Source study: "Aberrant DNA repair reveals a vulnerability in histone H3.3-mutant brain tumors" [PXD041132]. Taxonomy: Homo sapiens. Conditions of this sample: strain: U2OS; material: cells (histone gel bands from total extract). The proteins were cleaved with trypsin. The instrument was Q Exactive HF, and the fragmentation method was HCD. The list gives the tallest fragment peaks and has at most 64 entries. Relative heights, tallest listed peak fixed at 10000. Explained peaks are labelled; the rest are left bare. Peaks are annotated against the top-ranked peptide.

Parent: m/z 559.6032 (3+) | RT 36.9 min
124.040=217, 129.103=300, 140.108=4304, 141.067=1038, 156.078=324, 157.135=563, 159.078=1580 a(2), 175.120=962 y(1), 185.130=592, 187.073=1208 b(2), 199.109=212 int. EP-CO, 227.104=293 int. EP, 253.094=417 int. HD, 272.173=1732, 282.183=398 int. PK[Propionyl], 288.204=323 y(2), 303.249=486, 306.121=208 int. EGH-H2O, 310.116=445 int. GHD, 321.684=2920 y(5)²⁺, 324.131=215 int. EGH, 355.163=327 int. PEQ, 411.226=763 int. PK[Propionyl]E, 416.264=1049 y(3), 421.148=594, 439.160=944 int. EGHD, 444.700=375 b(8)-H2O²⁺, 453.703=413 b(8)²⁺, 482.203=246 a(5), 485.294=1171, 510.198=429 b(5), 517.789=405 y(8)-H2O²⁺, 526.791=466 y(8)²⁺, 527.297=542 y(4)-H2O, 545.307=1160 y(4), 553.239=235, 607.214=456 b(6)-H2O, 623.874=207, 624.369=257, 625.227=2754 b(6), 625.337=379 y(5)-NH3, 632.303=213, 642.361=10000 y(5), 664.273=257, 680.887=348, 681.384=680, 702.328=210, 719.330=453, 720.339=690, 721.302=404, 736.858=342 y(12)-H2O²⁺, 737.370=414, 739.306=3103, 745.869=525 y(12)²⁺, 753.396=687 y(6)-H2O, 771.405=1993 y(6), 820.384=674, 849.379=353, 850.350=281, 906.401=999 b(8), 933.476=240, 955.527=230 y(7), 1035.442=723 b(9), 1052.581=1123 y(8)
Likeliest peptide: GEEGHDPK[Propionyl]EPEQLR (very likely, 90%)
Mods: propionylation on K8
Molecular formula: C70H109N21O27
Monoisotopic mass: 1675.7802 Da
Mass error: +4.5 ppm
Protein: Heterogeneous nuclear ribonucleoprotein A3 (HNRNPA3, P51991)
Position in protein: 22-35